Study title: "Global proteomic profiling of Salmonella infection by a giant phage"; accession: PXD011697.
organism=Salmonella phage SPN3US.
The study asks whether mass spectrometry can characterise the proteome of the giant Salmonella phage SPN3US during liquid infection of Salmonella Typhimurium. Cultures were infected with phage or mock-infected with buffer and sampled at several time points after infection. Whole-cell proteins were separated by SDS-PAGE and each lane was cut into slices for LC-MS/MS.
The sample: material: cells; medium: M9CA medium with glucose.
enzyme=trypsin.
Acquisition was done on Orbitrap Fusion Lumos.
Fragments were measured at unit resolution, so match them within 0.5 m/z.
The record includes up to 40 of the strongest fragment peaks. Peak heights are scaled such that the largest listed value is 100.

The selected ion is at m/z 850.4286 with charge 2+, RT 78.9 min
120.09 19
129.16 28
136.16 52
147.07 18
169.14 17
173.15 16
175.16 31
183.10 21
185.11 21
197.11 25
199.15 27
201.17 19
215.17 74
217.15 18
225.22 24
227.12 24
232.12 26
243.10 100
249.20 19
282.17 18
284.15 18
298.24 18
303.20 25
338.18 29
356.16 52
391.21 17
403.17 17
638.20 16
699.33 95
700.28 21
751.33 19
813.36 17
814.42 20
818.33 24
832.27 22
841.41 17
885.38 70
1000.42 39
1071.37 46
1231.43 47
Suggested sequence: EILLC[Carbamidomethyl]ADGEPWLAGR, almost certain
PTMs: carbamidomethylation on C5; Calculated mass: 1698.8399 Da; Precursor mass error: +1.6 ppm; Intensity explained: 55%; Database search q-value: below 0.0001; Order not shown by the fragments: E1-I2, G8-E9, P10-L12
Labelled peaks: b(2) 243.10, y(6) 699.33, a(2) 215.17, y(8) 885.38, b(3) 356.16, y(11) 1231.43, y(10) 1071.37, y(9) 1000.42, y(1) 175.16, b(3)-H2O 338.18, y(2) 232.12, y(3) 303.20, b(6) 700.28, precursor-H2O²⁺ 841.41